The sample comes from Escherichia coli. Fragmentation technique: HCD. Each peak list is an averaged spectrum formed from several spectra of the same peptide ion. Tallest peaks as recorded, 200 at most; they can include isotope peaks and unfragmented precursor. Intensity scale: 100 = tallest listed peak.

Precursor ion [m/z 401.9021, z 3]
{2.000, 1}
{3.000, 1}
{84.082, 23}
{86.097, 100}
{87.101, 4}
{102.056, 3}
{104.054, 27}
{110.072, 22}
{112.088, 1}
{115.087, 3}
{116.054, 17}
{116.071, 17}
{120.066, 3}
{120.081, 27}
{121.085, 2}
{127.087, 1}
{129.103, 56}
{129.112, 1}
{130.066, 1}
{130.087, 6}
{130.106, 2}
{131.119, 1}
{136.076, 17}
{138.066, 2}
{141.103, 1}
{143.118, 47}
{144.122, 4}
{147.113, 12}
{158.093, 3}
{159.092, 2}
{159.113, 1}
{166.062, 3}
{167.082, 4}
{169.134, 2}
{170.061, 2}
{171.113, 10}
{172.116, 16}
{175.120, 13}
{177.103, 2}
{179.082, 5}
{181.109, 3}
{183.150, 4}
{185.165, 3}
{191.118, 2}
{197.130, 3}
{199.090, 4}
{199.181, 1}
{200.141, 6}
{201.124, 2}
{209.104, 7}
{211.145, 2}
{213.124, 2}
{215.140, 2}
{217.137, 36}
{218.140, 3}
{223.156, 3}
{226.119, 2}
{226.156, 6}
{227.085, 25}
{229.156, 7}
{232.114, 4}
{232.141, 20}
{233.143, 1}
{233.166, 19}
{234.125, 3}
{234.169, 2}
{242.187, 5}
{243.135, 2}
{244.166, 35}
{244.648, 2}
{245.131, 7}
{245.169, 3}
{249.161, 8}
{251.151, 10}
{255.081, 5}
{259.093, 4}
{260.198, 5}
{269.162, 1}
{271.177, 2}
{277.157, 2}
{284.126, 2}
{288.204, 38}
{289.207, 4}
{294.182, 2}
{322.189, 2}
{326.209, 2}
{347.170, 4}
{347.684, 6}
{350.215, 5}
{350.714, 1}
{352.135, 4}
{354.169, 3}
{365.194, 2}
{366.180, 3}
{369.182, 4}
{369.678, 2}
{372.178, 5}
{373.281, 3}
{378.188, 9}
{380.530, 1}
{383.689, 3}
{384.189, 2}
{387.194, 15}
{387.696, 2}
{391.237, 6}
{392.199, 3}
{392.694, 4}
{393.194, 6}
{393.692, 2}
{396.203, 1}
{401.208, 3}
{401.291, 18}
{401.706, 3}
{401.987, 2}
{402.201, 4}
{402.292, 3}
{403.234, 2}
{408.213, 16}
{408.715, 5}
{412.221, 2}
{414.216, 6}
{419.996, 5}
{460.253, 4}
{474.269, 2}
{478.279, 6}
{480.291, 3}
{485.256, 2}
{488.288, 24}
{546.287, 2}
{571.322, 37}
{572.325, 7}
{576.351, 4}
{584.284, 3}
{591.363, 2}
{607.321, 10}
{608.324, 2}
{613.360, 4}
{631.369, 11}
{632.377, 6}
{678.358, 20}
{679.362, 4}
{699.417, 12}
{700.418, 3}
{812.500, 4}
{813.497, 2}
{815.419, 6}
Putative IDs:
1. MLFIKPADLR 0.99
Modified residues: none
Calculated monoisotopic mass: 1202.6846 Da
Share of listed intensity explained: 33%
Backbone bonds with an ion: 7 of 9
Matched peaks: 84.08 (Imm-K-NH3), 86.10 (Imm-L/I), 87.10 (Imm-L/I iso1), 104.05 (Imm-M), 112.09 (Imm-R-NH3), 120.08 (Imm-F), 121.09 (Imm-F iso1), 129.11 (Imm-R), 158.09 (y1-NH3), 175.12 (y1), 217.14 (a2), 218.14 (a2 iso1), 245.13 (b2), 271.18 (y2-NH3), 277.16 (y5-H2O++), 284.13 (internal-PAD), 288.20 (y2), 289.21 (y2 iso1), 350.22 (y6++), 350.71 (y6++ iso1), 392.20 (b3), 412.22 (internal-KPAD), 474.27 (y4), 480.29 (y8++), 571.32 (y5), 572.33 (y5 iso1), 699.42 (y6), 700.42 (y6 iso1), 812.50 (y7), 813.50 (y7 iso1)